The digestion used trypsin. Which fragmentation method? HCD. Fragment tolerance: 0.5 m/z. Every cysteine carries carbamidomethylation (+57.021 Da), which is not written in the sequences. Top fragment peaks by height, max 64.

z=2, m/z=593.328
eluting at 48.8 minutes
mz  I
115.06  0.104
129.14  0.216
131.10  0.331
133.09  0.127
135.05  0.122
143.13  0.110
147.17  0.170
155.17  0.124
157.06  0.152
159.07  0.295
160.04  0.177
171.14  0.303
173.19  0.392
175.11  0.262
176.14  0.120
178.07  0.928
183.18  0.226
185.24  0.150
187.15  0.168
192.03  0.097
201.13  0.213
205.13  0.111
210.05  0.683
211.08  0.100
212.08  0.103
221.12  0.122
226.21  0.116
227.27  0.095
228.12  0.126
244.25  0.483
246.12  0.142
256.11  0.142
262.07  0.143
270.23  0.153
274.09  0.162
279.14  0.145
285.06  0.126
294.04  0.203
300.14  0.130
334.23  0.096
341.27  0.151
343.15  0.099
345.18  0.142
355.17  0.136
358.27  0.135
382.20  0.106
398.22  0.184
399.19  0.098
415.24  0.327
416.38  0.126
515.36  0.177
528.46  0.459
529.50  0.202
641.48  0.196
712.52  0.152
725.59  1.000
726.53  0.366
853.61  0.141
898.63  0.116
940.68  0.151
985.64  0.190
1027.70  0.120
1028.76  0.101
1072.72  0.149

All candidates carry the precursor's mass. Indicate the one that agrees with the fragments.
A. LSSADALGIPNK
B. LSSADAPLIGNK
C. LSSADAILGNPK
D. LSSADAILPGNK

The answer is LSSADAILGNPK, option C. Series b and y, matched ions: 9 for A, 7 for B, 11 for C and 9 for D.

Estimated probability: 0.99
Peak labels:
244.25 → y2
528.46 → y5
173.19 → a2
415.24 → y4
183.18 → b2-H2O
129.14 → y1-H2O
201.13 → b2
529.50 → y5 iso1
641.48 → y6
985.64 → y10
147.17 → y1
270.23 → b3-H2O
712.52 → y7
341.27 → b4-H2O or y3-NH3
1072.72 → y11
358.27 → y3
416.38 → y4 iso1
226.21 → y2-H2O
898.63 → y9